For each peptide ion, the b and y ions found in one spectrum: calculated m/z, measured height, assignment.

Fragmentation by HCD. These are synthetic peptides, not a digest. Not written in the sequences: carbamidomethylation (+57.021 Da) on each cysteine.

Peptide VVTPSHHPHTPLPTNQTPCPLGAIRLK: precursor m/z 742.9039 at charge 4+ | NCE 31
BEGIN PEAKS
(147.113; 10.6) = y1
(199.144; 65.9) = b2
(300.192; 20.0) = b3
(416.298; 5.2) = y3
(434.292; 30.5) = y8(2+)
(529.382; 4.5) = y4
(547.281; 7.6) = b10(2+)
(562.834; 54.4) = y10(2+)
(613.358; 6.1) = y11(2+)
(615.652; 4.5) = b17(3+)
(621.336; 4.7) = b6
(652.349; 38.7) = b12(2+)
(657.441; 45.0) = y6
(751.399; 20.1) = b14(2+)
(758.394; 13.5) = b7
(770.525; 9.4) = y7
(833.459; 25.4) = y15(2+)
(867.577; 100.0) = y8
(872.450; 23.2) = b16(2+)
(890.475; 13.0) = y24(3+)
(922.974; 10.2) = b17(2+)
(924.157; 8.5) = y25(3+)
(938.527; 10.7) = y17(2+)
(1027.608; 13.4) = y9
(1051.516; 7.2) = b19(2+)
(1124.661; 95.3) = y10
(1225.708; 7.0) = y11
(1303.691; 10.2) = b12
END PEAKS

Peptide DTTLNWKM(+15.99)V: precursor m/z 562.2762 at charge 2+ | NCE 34
BEGIN PEAKS
(118.086; 61.4) = y1
(217.082; 92.7) = b2
(265.122; 66.4) = y2
(318.130; 24.5) = b3
(393.217; 100.0) = y3
(430.219; 10.4) = b7(2+)
(431.214; 10.2) = b4
(454.239; 4.2) = y7(2+)
(545.257; 10.5) = b5
(579.296; 41.1) = y4
(693.339; 74.9) = y5
(731.336; 9.6) = b6
(806.423; 31.7) = y6
(859.431; 2.9) = b7
(907.471; 16.9) = y7
(1006.466; 5.6) = b8
END PEAKS

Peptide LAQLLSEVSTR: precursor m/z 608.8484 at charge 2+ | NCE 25
BEGIN PEAKS
(175.119; 2.4) = y1
(185.128; 15.1) = b2
(276.167; 4.4) = y2
(296.158; 0.7) = y5(2+)
(313.187; 54.6) = b3
(339.674; 0.4) = y6(2+)
(363.199; 17.8) = y3
(396.217; 2.3) = y7(2+)
(426.271; 33.2) = b4
(452.759; 0.3) = y8(2+)
(462.267; 15.5) = y4
(516.788; 28.4) = y9(2+)
(539.355; 18.0) = b5
(552.306; 4.8) = y10(2+)
(591.310; 19.6) = y5
(626.387; 3.2) = b6
(678.342; 100.0) = y6
(755.430; 1.1) = b7
(791.426; 75.8) = y7
(854.498; 2.4) = b8
(904.510; 46.2) = y8
(941.530; 0.8) = b9
(1032.568; 12.8) = y9
(1103.605; 4.4) = y10
END PEAKS

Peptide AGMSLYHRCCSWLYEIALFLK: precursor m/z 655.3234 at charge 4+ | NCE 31
BEGIN PEAKS
(129.066; 4.9) = b2
(147.113; 15.4) = y1
(260.197; 17.7) = y2
(296.197; 3.2) = y5(2+)
(352.739; 2.9) = y6(2+)
(407.265; 32.4) = y3
(520.349; 31.9) = y4
(591.386; 73.5) = y5
(618.757; 2.4) = b10(2+)
(662.273; 17.8) = b11(2+)
(704.471; 54.0) = y6
(755.313; 54.8) = b12(2+)
(811.855; 100.0) = b13(2+)
(833.513; 48.9) = y7
(893.387; 33.4) = b14(2+)
(957.908; 50.5) = b15(2+)
(996.576; 16.6) = y8
END PEAKS

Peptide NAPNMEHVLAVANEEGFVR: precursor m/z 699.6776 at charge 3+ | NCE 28
BEGIN PEAKS
(175.119; 9.6) = y1
(186.087; 30.7) = b2
(274.187; 5.4) = y2
(283.140; 1.9) = b3
(421.256; 2.0) = y3
(425.706; 3.8) = y7(2+)
(461.225; 2.1) = y8(2+)
(478.277; 22.3) = y4
(503.742; 4.5) = b9(2+)
(510.759; 1.7) = y9(2+)
(539.261; 13.2) = b10(2+)
(588.795; 7.3) = b11(2+)
(607.320; 29.9) = y5
(624.314; 1.3) = b12(2+)
(736.362; 17.7) = y6
(850.405; 39.9) = y7
(907.946; 5.7) = y16(2+)
(921.442; 43.6) = y8
(956.473; 100.0) = y17(2+)
(1006.477; 4.0) = b9
(1020.511; 15.1) = y9
(1077.515; 12.6) = b10
(1091.548; 16.2) = y10
(1176.583; 6.2) = b11
(1204.632; 12.7) = y11
(1247.620; 2.0) = b12
(1303.700; 5.6) = y12
(1440.759; 1.5) = y13
END PEAKS

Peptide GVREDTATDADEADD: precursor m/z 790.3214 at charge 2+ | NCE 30
BEGIN PEAKS
(134.045; 26.3) = y1
(249.072; 86.8) = y2
(320.109; 42.5) = y3
(473.217; 56.9) = b9(2+)
(508.736; 31.7) = b10(2+)
(566.249; 62.4) = b11(2+)
(630.771; 43.5) = b12(2+)
(658.315; 31.2) = b6
(712.276; 97.6) = y13(2+)
(729.353; 97.8) = b7
(830.400; 58.9) = b8
(945.427; 99.3) = b9
(1016.464; 81.6) = b10
(1131.491; 100.0) = b11
(1260.534; 81.5) = b12
(1331.571; 31.1) = b13
END PEAKS

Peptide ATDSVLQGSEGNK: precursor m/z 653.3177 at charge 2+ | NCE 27
BEGIN PEAKS
(147.113; 3.4) = y1
(173.092; 13.8) = b2
(261.156; 2.6) = y2
(288.119; 7.8) = b3
(318.177; 9.2) = y3
(375.151; 16.2) = b4
(416.712; 1.6) = y8(2+)
(447.220; 7.2) = y4
(466.246; 1.4) = y9(2+)
(474.219; 19.3) = b5
(509.762; 0.9) = y10(2+)
(534.252; 6.8) = y5
(567.275; 2.2) = y11(2+)
(587.304; 9.7) = b6
(591.273; 59.7) = y6
(617.799; 2.9) = y12(2+)
(715.362; 6.0) = b7
(719.332; 43.1) = y7
(772.384; 1.6) = b8
(832.416; 100.0) = y8
(859.416; 1.0) = b9
(931.484; 15.6) = y9
(988.458; 1.0) = b10
(1018.516; 15.0) = y10
(1045.480; 0.7) = b11
(1133.543; 20.6) = y11
(1159.523; 0.8) = b12
END PEAKS

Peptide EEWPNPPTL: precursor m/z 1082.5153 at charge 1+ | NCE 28
BEGIN PEAKS
(259.092; 1.2) = b2
(330.202; 3.1) = y3
(427.255; 100.0) = y4
(445.172; 2.8) = b3
(541.298; 1.5) = y5
(542.225; 2.3) = b4
(638.351; 22.8) = y6
(656.267; 1.7) = b5
(753.320; 1.2) = b6
(824.430; 8.1) = y7
END PEAKS

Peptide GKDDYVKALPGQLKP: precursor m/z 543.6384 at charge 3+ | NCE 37
BEGIN PEAKS
(116.071; 100.0) = y1
(186.124; 41.0) = b2
(244.166; 23.6) = y2
(271.668; 1.0) = y5(2+)
(301.151; 20.2) = b3
(320.195; 21.4) = y6(2+)
(357.250; 1.7) = y3
(416.178; 22.2) = b4
(439.224; 14.0) = b8(2+)
(476.303; 1.5) = y9(2+)
(495.766; 9.1) = b9(2+)
(542.330; 14.7) = y5
(544.293; 5.7) = b10(2+)
(579.241; 20.9) = b5
(636.833; 7.1) = b12(2+)
(639.382; 44.4) = y6
(678.309; 34.5) = b6
(752.466; 5.0) = y7
(806.404; 14.6) = b7
(823.504; 8.5) = y8
(877.441; 14.1) = b8
(951.599; 4.3) = y9
(990.525; 20.6) = b9
(1272.658; 4.9) = b12
END PEAKS

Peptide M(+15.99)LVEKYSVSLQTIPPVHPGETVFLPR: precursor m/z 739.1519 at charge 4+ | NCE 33
BEGIN PEAKS
(175.119; 28.0) = y1
(261.127; 18.0) = b2
(272.172; 9.2) = y2
(360.195; 20.0) = b3
(431.245; 30.6) = y7(2+)
(489.238; 7.1) = b4
(508.282; 6.6) = y9(2+)
(532.324; 5.9) = y4
(576.812; 10.2) = y10(2+)
(674.872; 12.2) = y12(2+)
(723.399; 100.0) = y13(2+)
(803.431; 6.4) = b14(2+)
(830.464; 4.1) = y15(2+)
(867.428; 5.4) = b7
(918.504; 11.1) = y8
(966.496; 5.7) = b8
(1015.557; 53.5) = y9
(1053.529; 5.8) = b9
(1152.616; 9.8) = y10
(1348.737; 10.5) = y12
(1445.790; 8.7) = y13
END PEAKS

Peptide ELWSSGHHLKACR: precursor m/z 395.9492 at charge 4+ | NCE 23
BEGIN PEAKS
(175.119; 1.0) = y1
(243.134; 3.1) = b2
(262.146; 1.7) = y6(3+)
(307.833; 1.1) = y7(3+)
(324.187; 1.5) = y5(2+)
(326.840; 5.3) = y8(3+)
(355.851; 22.2) = y9(3+)
(384.861; 100.0) = y10(3+)
(392.716; 5.3) = y6(2+)
(406.187; 3.7) = y3
(446.888; 30.2) = y11(3+)
(461.245; 2.5) = y7(2+)
(489.756; 11.6) = y8(2+)
(533.272; 18.4) = y9(2+)
(534.282; 6.2) = y4
(576.788; 20.6) = y10(2+)
END PEAKS

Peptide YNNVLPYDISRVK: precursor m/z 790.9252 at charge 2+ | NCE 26
BEGIN PEAKS
(147.113; 2.0) = y1
(278.114; 13.9) = b2
(392.156; 19.0) = b3
(491.225; 28.9) = b4
(602.398; 7.8) = y5
(604.309; 21.0) = b5
(652.372; 2.7) = y11(2+)
(717.425; 2.7) = y6
(977.541; 100.0) = y8
(1090.625; 36.1) = y9
(1189.694; 4.6) = y10
END PEAKS

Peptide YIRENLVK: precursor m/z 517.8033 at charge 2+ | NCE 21
BEGIN PEAKS
(147.113; 100.0) = y1
(246.181; 27.0) = y2
(277.155; 2.7) = b2
(338.674; 1.6) = b5(2+)
(359.265; 3.6) = y3
(395.216; 24.1) = b6(2+)
(433.256; 3.0) = b3
(444.751; 10.6) = b7(2+)
(473.308; 9.3) = y4
(562.298; 9.0) = b4
(602.351; 2.9) = y5
(676.341; 8.4) = b5
(758.452; 3.3) = y6
(789.425; 54.7) = b6
(888.494; 89.4) = b7
END PEAKS